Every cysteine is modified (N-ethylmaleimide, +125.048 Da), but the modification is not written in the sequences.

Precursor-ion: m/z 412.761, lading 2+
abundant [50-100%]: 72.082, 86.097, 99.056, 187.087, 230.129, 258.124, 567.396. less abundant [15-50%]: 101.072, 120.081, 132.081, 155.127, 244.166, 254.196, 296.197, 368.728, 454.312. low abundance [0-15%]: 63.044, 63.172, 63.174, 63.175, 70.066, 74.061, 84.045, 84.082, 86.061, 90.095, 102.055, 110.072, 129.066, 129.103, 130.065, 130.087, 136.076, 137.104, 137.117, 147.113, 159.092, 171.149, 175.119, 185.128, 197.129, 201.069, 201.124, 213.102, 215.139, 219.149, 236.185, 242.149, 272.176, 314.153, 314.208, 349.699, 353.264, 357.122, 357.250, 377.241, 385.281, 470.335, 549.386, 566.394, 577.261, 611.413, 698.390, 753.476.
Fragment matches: 155.127 [y1], 254.196 [y2], 353.264 [y3], 454.312 [y4], 567.396 [y5], 753.476 [y6], 377.241 [y6^2+], 258.124 [b2], 137.117 [y1-18], 236.185 [y2-18], 219.149 [y4-17^2+], 549.386 [y5-18], 368.728 [y6-17^2+], 230.129 [a2], 197.129 [int. IT-18], 201.124 [int. TV], 215.139 [int. IT], 296.197 [int. ITV-18], 314.208 [int. ITV], 72.082 [Imm-V], 74.061 [Imm-T], 86.097 [Imm-L/I], 159.092 [Imm-W]
Top hit: AWITVVK(+8), probability 99%
Bond coverage: 6 of 6
Organism: Drosophila melanogaster

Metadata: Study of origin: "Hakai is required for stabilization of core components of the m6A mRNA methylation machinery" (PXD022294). The biological source of the sample is Drosophila melanogaster. Recorded for this sample: strain: S2R+; material: cells; silac mix: Hakai knockdown (heavy) vs lacZ control knockdown (light), forward. The peptides result from digestion with trypsin. Instrument and fragmentation method: Q Exactive Plus, HCD.